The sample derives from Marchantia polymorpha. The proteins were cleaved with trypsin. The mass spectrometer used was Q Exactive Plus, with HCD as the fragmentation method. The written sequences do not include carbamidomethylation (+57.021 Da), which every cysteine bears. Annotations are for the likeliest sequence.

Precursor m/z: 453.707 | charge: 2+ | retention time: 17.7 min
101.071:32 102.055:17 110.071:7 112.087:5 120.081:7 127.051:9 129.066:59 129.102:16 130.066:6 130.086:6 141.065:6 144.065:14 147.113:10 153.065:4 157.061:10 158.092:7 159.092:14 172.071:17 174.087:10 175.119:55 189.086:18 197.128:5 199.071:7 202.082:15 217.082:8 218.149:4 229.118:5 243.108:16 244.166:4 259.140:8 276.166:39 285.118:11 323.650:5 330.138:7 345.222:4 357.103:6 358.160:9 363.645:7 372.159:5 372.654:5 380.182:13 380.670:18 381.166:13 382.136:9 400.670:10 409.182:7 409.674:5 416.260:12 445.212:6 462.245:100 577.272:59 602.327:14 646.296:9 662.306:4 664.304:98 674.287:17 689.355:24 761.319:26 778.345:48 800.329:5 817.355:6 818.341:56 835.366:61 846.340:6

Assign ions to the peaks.
* 175.119 = y1
* 276.166 = y2
* 462.245 = y3
* 577.272 = y4
* 664.304 = y5
* 778.345 = y6
* 835.366 = y7
* 129.066 = b2
* 243.108 = b3
* 330.138 = b4
* 158.092 = y1-NH3
* 259.140 = y2-NH3
* 646.296 = y5-H2O
* 323.650 = y5-H2O 2+
* 761.319 = y6-NH3
* 380.670 = y6-H2O 2+
* 381.166 = y6-NH3 2+
* 817.355 = y7-H2O
* 818.341 = y7-NH3
* 409.182 = y7-H2O 2+
* 409.674 = y7-NH3 2+
* 101.071 = a2
* 172.071 = internal GN
* 174.087 = internal NS-CO
* 202.082 = internal NS
* 112.087 = immonium R-NH3
* 159.092 = immonium W

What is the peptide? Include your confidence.
AGNSDWTR (prob. 0.99)
Probably mixed in: DTSGEALGR, charge 2, m/z 453.22; its peaks: b2 217.082, y3 345.222, y4 416.260, y6 602.327, y7 689.355